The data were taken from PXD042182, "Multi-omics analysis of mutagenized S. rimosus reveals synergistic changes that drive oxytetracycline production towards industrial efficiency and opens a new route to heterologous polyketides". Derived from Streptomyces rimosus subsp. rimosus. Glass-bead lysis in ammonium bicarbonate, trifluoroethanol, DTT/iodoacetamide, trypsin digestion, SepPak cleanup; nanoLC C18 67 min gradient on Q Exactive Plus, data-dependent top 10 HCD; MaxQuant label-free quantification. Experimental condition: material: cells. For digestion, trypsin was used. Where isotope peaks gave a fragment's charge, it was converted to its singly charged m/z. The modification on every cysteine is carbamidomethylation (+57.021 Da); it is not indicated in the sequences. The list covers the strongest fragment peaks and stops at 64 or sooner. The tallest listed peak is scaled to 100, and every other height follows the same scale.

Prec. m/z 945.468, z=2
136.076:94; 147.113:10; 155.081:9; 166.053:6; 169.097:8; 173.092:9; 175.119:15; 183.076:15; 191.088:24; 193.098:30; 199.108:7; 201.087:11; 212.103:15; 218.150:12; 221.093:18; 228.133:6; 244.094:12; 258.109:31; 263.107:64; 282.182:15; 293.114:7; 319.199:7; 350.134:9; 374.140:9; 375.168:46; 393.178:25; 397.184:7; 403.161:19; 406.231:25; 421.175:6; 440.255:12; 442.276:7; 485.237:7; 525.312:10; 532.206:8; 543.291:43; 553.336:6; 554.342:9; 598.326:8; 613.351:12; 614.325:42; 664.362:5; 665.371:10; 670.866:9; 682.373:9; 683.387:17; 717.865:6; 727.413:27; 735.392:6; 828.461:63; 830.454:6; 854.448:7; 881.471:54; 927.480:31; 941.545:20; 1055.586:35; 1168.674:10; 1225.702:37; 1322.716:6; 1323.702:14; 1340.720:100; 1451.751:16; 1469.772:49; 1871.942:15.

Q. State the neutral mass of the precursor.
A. 1888.921 Da = 2 × (m/z − 1.00728).

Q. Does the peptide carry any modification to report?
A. Yes. Modification(s): deamidation on N6.

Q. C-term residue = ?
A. Lysine (K).

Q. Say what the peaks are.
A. 136.076 is imm(Y) | 147.113 is y1 | 173.092 is a2 | 183.076 is b2-H2O | 193.098 is internal GY-CO | 201.087 is b2 | 218.150 is y2 | 221.093 is internal GY | 228.133 is internal LN | 258.109 is b3 | 293.114 is internal YE | 319.199 is y3 | 350.134 is internal GYE | 393.178 is a4 | 397.184 is internal AHST | 403.161 is b4-H2O | 406.231 is y4 | 421.175 is b4 | 532.206 is b5-H2O | 543.291 is y5 | 613.351 is y12++ | 614.325 is y6 | 670.866 is y13++ | 727.413 is y7 | 735.392 is y14++ | 828.461 is y8 | 941.545 is y9 | 1055.586 is y10 | 1168.674 is y11 | 1225.702 is y12 | 1322.716 is y13-H2O | 1323.702 is y13-NH3 | 1340.720 is y13 | 1451.751 is y14-H2O | 1469.772 is y14

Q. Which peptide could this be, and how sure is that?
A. EAGYEN(+0.98)GLNITLAHSTAK (0.99)

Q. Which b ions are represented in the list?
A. b2, b3 and b4.

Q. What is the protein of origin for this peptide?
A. Glutathione-binding protein GsiB (gsiB, A0ABY3Z012), residues 402 to 419.

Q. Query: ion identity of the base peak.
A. m/z 1340.720 = y13; the last 13 residues (NGLNITLAHSTAK), charge 1+.